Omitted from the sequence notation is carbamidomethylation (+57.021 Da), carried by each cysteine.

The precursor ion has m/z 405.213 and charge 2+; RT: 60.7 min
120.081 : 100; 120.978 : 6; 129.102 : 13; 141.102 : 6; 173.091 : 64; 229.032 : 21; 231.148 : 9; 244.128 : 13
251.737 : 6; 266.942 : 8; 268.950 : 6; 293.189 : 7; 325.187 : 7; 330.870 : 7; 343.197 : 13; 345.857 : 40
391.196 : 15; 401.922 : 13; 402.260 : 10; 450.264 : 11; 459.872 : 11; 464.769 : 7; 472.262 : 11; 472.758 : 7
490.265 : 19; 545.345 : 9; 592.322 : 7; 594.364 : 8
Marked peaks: y2 +PG = 173.091, b3 +SVG = 244.128, b4 +V = 343.197, b5 +F = 490.265, b4-H2O = 325.187, b5-H2O = 472.262, imm F = 120.081
Top candidate: SVGVFFPG
Conf.: less likely, 30%
Competing matches: KDVFLGM [less likely, 20%]; KDVFFGP [less likely, 15%]; KDFVPFG [less likely, 15%]

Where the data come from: The sample analysed here came from Homo sapiens. Sample details: material: frontal cortex; clinical group: Alzheimer's disease. Proteins were digested with Lys-N. Note that the data were acquired on Orbitrap Eclipse with HCD fragmentation.